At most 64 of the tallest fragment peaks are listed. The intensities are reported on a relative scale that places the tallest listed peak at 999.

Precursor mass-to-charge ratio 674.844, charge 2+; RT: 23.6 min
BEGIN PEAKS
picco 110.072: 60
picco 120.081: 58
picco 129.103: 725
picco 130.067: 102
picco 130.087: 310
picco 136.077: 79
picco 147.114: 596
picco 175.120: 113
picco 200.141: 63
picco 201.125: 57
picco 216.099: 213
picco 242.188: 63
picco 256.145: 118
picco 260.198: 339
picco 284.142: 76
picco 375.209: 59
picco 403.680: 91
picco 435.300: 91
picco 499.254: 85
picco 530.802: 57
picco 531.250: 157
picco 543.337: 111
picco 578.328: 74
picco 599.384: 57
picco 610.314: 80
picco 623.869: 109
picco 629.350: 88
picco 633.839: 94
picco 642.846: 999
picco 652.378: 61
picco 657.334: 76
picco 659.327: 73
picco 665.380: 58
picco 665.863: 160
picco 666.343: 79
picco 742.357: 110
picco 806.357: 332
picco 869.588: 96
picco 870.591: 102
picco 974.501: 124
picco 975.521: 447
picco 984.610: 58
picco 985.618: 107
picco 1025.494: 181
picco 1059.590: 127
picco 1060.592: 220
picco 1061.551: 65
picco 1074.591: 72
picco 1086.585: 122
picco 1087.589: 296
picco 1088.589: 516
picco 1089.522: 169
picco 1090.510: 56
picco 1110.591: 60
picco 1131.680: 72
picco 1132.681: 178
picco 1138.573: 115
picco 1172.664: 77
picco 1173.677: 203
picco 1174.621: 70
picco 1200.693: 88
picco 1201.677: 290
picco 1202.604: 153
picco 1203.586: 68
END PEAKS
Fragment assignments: 147.114 y1 +K, 260.198 y2 +L, 543.337 y4 +PW, 610.314 y9^2, 659.327 b5, 806.357 b6 +M(ox), 403.680 b6^2, 129.103 y1-H2O, 130.087 y1-NH3, 242.188 y2-H2O, 1089.522 y8-NH3, 1202.604 y9-NH3, 578.328 y9-CH4SO^2, 742.357 b6-CH4SO, 1025.494 b8-CH4SO, 1138.573 b9-CH4SO, 642.846 p-CH4SO^2, 666.343 p-NH3^2
Peptide call: ELREMM(ox)PWLK
Match confidence: probable
Next best: ELREM(ox)MPWLK [outside chance]
The fragments leave the site open.
Mods: oxidation on M6
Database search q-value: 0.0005
Protein's organism: Acididesulfobacillus acetoxydans

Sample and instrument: Species: Acididesulfobacillus acetoxydans. Conditions of this sample: strain: DSM 29876; material: cells; medium: anoxic basal medium with glycerol and yeast extract; time: mid-exponential phase; treatment: sulfate as electron acceptor (20 mM sulfate). Proteolytic enzyme: trypsin. Recorded with HCD fragmentation (instrument: Orbitrap Exploris 480).